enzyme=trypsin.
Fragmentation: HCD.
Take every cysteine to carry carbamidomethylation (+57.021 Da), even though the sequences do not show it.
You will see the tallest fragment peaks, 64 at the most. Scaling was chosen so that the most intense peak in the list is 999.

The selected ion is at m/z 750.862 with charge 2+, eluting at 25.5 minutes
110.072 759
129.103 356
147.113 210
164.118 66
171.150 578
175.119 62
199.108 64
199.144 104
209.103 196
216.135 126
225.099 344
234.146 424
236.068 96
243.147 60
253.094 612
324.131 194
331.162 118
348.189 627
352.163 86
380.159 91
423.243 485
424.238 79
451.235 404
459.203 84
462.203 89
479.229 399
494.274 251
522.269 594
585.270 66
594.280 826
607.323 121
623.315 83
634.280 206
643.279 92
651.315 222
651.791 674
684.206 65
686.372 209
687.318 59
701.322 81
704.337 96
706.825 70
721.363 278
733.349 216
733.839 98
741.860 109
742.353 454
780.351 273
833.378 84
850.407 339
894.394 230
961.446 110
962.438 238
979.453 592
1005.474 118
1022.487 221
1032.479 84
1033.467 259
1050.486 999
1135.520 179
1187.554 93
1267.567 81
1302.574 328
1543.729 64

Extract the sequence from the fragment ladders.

The 2+ precursor ion, m/z 750.862, has neutral mass 1499.709 Da.

y ladder from the C-terminus, baseline water + proton = 19.018:
y1 147.113: +128.095 = K
y2 234.146: +87.033 = S
y3 348.189: +114.043 = N
y4 479.229: +131.040 = M
y5 607.323: +128.094 = K
y6 721.363: +114.040 = N
y7 850.407: +129.044 = E
y8 979.453: +129.046 = E
y9 1050.486: +71.033 = A
y10 1187.554: +137.068 = H
y11 1302.574: +115.020 = D
Whole peptide (MH+) minus the last y ion: 198.14 = possibly V + V

Beginning at a proton (1.007), read the b ions from the N-terminus:
b2 199.144: +198.137 = possibly V + V
b4 451.235: +252.091 = possibly D + H
b5 522.269: +71.034 = A
b6 651.315: +129.046 = E
b7 780.351: +129.036 = E
b8 894.394: +114.043 = N
b9 1022.487: +128.093 = K
b11 1267.567: +245.080 = possibly M + N
Between the last b ion and the whole peptide (MH+ - H2O): 215.14 = possibly K + S

Result: {198.137}DHAEENKMNSK, incomplete where a mass is shown.

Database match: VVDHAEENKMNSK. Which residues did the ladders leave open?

The gap of 198.137 is VV, calculated 198.137.
Total: 1499.704 Da calculated, 1499.709 Da from the precursor.

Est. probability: 0.99
Assignments:
immonium H 110.072
y1-H2O 129.103
y1 147.113
a2 171.150
b2 199.144
int HA 209.103
y2-H2O 216.135
int DH-CO 225.099
y2 234.146
int NK 243.147
int DH 253.094
int DHA 324.131
y3-NH3 331.162
y3 348.189
int VDH 352.163
b4 451.235
y4-NH3 462.203
y4 479.229
a5 494.274
b5 522.269
y10-H2O++ 585.270
y10++ 594.280
y5 607.323
a6 623.315
b11++ 634.280
y11-NH3++ 643.279
b6 651.315
y11++ 651.791
y12++ 701.322
y6-NH3 704.337
y6 721.363
precursor-H2O++ 741.860
precursor-NH3++ 742.353
b7 780.351
y7-NH3 833.378
y7 850.407
b8 894.394
y8-H2O 961.446
y8-NH3 962.438
y8 979.453
b9-NH3 1005.474
b9 1022.487
y9-H2O 1032.479
y9-NH3 1033.467
y9 1050.486
b10-H2O 1135.520
y10 1187.554
b11 1267.567
y11 1302.574